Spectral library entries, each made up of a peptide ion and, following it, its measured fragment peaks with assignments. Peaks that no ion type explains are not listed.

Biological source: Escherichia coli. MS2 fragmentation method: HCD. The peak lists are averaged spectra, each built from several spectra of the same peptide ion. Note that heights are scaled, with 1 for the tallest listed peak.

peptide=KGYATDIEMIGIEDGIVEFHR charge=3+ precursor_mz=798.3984
102.055; 0.174 imm E
104.053; 0.389 imm M
110.072; 0.241 imm H
120.081; 0.165 imm F
136.076; 0.691 imm Y
175.119; 0.366 y1
243.135; 0.173 int IE
459.246; 0.310 y3
542.269; 0.228 y9-18^2
588.290; 0.416 y4
636.311; 0.187 b6
687.355; 0.907 y5
688.349; 0.338 y5 isotope
792.392; 0.223 prec-18^3
792.719; 0.358 prec-17^3
857.456; 0.520 y7
878.430; 0.765 b8
954.481; 0.160 y8-18
972.486; 0.856 y8
1009.459; 1.000 b9
1083.527; 0.202 y9-18
1084.514; 0.171 y9-17
1101.527; 0.991 y9
1122.545; 0.293 b10
1179.578; 0.704 b11
1180.562; 0.482 b11 isotope
1214.609; 0.214 y10
1271.622; 0.465 y11
Conf.: 99%